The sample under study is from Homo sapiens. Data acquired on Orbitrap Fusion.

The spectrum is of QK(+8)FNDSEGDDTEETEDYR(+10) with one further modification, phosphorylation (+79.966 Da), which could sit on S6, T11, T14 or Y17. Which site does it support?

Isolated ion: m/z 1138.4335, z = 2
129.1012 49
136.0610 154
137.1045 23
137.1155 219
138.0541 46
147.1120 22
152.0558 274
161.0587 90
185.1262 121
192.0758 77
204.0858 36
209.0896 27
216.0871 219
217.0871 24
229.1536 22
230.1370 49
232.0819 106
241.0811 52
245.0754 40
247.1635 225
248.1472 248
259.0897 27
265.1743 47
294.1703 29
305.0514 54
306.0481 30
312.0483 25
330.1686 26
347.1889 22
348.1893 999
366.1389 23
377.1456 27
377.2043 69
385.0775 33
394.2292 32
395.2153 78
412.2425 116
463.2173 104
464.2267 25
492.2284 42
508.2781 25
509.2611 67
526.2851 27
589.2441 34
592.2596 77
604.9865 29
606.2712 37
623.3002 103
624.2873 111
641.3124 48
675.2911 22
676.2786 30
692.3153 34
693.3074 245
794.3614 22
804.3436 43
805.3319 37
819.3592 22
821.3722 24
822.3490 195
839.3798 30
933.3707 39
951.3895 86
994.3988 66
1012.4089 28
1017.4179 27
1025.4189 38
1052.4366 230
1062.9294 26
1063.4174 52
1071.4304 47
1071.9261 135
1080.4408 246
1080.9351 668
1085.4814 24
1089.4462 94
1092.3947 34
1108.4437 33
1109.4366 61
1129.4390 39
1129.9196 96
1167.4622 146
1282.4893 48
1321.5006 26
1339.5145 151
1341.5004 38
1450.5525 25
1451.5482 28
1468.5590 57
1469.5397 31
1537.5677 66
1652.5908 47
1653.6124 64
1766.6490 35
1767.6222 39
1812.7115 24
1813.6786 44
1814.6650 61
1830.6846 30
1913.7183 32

Localization to S6 is in line with y8 at 1052.4366, y9 at 1167.4622 and y11 at 1339.5145; localization to T11 is not. y5 at 693.3074, y6 at 822.3490 and y8 at 1052.4366 can be explained by S6 but not by T14. S6 accounts for y2 at 348.1893, y5 at 693.3074 and y8 at 1052.4366, which Y17 cannot do. Position of the modification: S6. Written out: QK(+8)FNDS(ph)EGDDTEETEDYR(+10).

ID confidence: high
Peak annotations:
185.13 y1
348.19 y2
463.22 y3
592.26 y4
693.31 y5
822.35 y6
951.39 y7
1052.44 y8
1167.46 y9
1282.49 y10
1339.51 y11
1468.56 y12
265.17 b2
412.24 b3
526.29 b4
641.31 b5
675.29 y5-H2O
676.28 y5-NH3
804.34 y6-H2O
805.33 y6-NH3
933.37 y7-H2O
1321.50 y11-H2O
1450.55 y12-H2O
1537.57 y13-H3PO4
1652.59 y14-H3PO4
1766.65 y15-H3PO4
1913.72 y16-H3PO4
1025.42 y17-H3PO4²⁺
247.16 b2-H2O
248.15 b2-NH3
394.23 b3-H2O
395.22 b3-NH3
508.28 b4-H2O
509.26 b4-NH3
623.30 b5-H2O
624.29 b5-NH3
839.38 b7-H3PO4
1830.68 b16-H3PO4
1089.45 precursor-H3PO4²⁺
1129.44 precursor-H2O²⁺
1129.92 precursor-NH3²⁺
241.08 int. EE-H2O
245.08 int. ED
259.09 int. EE
377.15 int. FND
464.23 y3 iso1
1451.55 y12-H2O iso1
1469.54 y12 iso1
1653.61 y14-H3PO4 iso1